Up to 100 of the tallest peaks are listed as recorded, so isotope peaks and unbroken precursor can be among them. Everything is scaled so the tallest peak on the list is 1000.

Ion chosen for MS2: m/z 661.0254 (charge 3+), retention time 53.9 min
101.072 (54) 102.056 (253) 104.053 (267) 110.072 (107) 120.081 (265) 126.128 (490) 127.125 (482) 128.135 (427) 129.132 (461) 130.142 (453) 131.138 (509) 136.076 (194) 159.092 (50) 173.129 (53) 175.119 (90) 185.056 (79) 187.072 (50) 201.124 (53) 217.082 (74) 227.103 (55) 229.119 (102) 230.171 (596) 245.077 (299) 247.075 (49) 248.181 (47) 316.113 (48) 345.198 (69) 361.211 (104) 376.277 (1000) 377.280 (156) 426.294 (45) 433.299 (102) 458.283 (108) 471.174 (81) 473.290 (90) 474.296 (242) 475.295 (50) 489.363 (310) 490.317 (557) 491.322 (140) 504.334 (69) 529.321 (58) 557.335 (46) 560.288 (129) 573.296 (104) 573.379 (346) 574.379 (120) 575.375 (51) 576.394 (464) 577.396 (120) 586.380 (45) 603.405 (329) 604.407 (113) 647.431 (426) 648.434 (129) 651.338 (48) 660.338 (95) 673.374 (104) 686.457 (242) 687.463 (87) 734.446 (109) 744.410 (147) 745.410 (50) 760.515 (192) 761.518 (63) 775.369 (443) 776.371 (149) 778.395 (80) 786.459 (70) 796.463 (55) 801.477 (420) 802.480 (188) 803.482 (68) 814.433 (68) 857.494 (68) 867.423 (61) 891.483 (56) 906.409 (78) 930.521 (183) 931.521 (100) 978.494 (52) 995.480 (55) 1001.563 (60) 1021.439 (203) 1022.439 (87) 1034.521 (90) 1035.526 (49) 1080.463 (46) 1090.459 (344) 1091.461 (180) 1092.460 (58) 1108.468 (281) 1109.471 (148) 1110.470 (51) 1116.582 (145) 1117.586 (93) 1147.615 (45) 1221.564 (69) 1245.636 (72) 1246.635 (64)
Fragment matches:
imm. M	104.053
reporter ion	126.128
reporter ion	127.125
reporter ion	128.135
reporter ion	129.132
reporter ion	130.142
reporter ion	131.138
intact tag	230.171
b1	345.198
y1	376.277
y1+i	377.280
b2	458.283
y2	489.363
y3	576.394
y3+i	577.396
y4	647.431
y4+i	648.434
y5	760.515
y5+i	761.518
b5	775.369
b5+i	776.371
b6	906.409
b7	1021.439
b7+i	1022.439
b8-H2O	1090.459
b8-H2O+i	1091.461
b8-H2O+2i	1092.460
b8	1108.468
b8+i	1109.471
b8+2i	1110.470
b9	1221.564
Ranked matches:
1. (tmt)-DLN(deam)SDMDSILASLK(tmt) [95%]
Mods: a TMT 6/10/11-plex tag on the N-terminus, deamidation on N3 and a TMT 6/10/11-plex tag on K14
Protein: Trifunctional enzyme subunit alpha, mitochondrial (HADHA, P40939)
Residues: 647-660
Taxon: Homo sapiens
Neutral mass: 1980.054 Da

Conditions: Sample species: Homo sapiens. The digestion used trypsin. Instrument: Q Exactive (fragmentation by HCD).